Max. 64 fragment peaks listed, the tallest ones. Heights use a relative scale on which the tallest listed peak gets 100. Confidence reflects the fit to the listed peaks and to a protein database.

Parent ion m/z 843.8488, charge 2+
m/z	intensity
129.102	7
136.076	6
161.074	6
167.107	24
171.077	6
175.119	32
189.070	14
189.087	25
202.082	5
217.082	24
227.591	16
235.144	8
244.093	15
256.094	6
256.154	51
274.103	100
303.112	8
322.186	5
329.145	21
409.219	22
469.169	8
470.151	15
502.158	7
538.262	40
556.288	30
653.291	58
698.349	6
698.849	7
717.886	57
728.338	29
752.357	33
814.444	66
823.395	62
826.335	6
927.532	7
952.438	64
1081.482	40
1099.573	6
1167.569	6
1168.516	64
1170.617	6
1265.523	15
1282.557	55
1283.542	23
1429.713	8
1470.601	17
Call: SEGMNSEEAVDESFR (99%)
PTMs: none; Elemental formula: C67H103N19O30S; Theoretical neutral mass: 1685.6839 Da; Matched intensity: 60%; Species: Myxococcus xanthus; Observed mass: 1685.683 Da
Fragment annotation:
161.07 → int(GM-CO)
175.12 → y1
189.07 → int(GM)
189.09 → a2
202.08 → int(NS)
217.08 → b2
256.09 → b3-H2O
274.10 → b3
303.11 → int(GMN)
322.19 → y2
409.22 → y3
502.16 → b5-NH3
538.26 → y4
653.29 → y5
752.36 → y6
823.40 → y7
952.44 → y8
1081.48 → y9
1168.52 → y10
1265.52 → y11-NH3
1282.56 → y11

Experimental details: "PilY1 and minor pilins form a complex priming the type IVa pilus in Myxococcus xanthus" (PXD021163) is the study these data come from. The sample under study is from Myxococcus xanthus DK 1622. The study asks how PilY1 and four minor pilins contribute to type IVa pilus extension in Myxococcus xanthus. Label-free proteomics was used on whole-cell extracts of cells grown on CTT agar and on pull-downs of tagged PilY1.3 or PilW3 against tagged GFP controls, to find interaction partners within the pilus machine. Recorded for this sample: strain: DK1622 derivative. Proteolysis: trypsin. The spectra were recorded on Q Exactive.